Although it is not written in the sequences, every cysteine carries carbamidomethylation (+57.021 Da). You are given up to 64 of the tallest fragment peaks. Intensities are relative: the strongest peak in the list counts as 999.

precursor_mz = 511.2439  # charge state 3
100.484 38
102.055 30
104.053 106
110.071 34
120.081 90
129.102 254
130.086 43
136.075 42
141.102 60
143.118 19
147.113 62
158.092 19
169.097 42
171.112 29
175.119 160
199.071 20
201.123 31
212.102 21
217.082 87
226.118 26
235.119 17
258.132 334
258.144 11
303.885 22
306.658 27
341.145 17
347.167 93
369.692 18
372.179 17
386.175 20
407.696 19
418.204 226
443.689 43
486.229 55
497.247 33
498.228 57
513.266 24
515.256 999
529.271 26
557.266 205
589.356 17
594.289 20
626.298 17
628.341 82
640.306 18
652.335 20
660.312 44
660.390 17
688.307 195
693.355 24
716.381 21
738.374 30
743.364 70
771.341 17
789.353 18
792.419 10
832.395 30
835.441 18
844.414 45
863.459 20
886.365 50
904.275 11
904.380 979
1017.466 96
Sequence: AREEAMTDLPAGDR (confidence 99%)
Mods: none
Elemental formula: C61H102N20O24S
Calculated mass: 1530.7097 Da
Precursor error: +0.1 ppm
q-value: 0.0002
Protein match: Death domain-containing protein CRADD (CRADD, P78560)
Taxon: Homo sapiens
Residues the ladder does not order: A1-E4, G12-D13
Assignments: y1 (175.119), y3 (347.167), y4 (418.204), y5 (515.256), y5 2+ (258.132), y6 (628.341), y7 (743.364), y8 (844.414), b4 (486.229), b5 (557.266), b6 (688.307), b7 (789.353), b8 (904.380), b9 (1017.466), y1-NH3 (158.092), y5-H2O (497.247), y5-NH3 (498.228), b7-H2O (771.341), b7-H2O 2+ (386.175), b8-H2O (886.365), b8-H2O 2+ (443.689), a5 (529.271), a6 (660.312), int PA-CO (141.102), int PA (169.097), int TD-H2O (199.071), int TD (217.082), int PAG (226.118), int PAGD (341.145), imm. E (102.055), imm. M (104.053)

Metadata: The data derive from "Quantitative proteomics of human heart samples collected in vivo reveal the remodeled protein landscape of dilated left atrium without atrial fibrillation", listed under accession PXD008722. Sampled organism(s): Homo sapiens. Experimental condition: material: right atrium biopsy; clinical group: mitral valve regurgitation; fraction: 9. The digesting enzyme was trypsin. Spectra were recorded on Q Exactive using HCD fragmentation.